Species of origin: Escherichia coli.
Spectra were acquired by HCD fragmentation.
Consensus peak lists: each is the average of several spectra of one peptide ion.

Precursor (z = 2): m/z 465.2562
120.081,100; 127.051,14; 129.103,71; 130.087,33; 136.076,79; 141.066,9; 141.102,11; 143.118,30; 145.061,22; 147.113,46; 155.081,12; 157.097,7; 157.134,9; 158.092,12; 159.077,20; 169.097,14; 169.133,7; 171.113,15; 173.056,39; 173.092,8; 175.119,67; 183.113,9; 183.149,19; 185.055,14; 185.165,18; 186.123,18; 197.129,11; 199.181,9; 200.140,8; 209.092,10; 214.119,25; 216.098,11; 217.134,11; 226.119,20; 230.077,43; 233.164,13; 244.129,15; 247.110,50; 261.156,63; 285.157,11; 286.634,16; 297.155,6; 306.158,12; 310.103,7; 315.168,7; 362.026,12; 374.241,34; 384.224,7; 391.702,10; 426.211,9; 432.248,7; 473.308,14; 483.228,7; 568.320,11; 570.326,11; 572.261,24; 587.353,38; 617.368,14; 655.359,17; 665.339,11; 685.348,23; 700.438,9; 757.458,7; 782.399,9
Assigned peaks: 147.11 [y1 +K]; 261.16 [y2 +N]; 374.24 [y3 +I]; 473.31 [y4 +V]; 587.35 [y5 +N]; 700.44 [y6 +L]; 757.46 [y7 +G]; 173.06 [b2 +DG]; 230.08 [b3 +G]; 129.10 [y1-H2O]; 130.09 [y1-NH3]; 244.13 [y2-NH3]; 570.33 [y5-NH3]; 145.06 [a2]; 285.16 [internal GLN]; 384.22 [internal GLNV]
ID: DGGLNVINK 99%
Modified residues: none | Molecular formula: C39H68N12O14 | Monoisotopic mass: 928.4978 Da | Bond coverage: 7 of 8 | Protein match: Outer membrane lipoprotein Blc (blc, P0A901) | Taxon: Escherichia coli